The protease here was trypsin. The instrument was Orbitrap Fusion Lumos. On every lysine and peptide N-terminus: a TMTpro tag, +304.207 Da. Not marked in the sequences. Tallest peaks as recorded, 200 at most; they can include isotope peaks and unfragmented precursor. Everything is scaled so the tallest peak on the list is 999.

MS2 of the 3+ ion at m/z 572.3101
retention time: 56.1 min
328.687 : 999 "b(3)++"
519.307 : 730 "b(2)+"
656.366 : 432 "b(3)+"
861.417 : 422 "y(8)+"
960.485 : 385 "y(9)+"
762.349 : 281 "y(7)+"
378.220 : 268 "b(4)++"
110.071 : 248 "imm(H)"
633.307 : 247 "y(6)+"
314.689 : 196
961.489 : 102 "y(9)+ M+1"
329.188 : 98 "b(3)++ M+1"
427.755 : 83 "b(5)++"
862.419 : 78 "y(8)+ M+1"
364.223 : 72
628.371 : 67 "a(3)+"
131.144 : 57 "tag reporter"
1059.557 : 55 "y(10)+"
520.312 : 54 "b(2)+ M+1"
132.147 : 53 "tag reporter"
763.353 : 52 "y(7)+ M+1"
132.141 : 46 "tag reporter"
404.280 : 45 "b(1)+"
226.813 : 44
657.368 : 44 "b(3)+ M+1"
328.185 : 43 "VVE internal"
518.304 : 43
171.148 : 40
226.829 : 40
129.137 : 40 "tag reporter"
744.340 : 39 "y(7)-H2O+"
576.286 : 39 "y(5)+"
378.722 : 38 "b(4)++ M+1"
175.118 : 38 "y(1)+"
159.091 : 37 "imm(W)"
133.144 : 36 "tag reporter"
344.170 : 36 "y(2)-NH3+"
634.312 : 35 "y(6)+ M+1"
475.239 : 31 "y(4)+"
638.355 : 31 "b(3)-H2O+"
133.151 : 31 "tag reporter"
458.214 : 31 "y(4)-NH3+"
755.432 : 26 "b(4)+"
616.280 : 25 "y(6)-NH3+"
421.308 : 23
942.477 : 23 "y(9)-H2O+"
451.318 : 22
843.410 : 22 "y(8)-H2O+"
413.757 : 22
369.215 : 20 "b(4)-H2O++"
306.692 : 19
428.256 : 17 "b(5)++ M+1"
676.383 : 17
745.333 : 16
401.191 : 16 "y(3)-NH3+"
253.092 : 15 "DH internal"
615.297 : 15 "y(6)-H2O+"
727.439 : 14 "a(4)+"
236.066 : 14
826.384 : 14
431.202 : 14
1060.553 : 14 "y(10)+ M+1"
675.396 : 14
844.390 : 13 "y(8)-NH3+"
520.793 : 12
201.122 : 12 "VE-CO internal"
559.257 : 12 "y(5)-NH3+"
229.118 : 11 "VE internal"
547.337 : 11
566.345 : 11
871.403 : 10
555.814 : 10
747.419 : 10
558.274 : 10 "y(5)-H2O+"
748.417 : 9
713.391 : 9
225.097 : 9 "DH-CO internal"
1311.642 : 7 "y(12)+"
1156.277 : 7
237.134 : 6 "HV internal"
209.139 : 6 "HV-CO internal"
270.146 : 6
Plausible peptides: {"VDHVVVEGTGGWR": "99%"}
Error: -2.2 ppm; Explained intensity: 89%; Bond coverage: 10 of 12; Neutral mass: 1713.908 Da; Order not shown by the fragments: G10-W12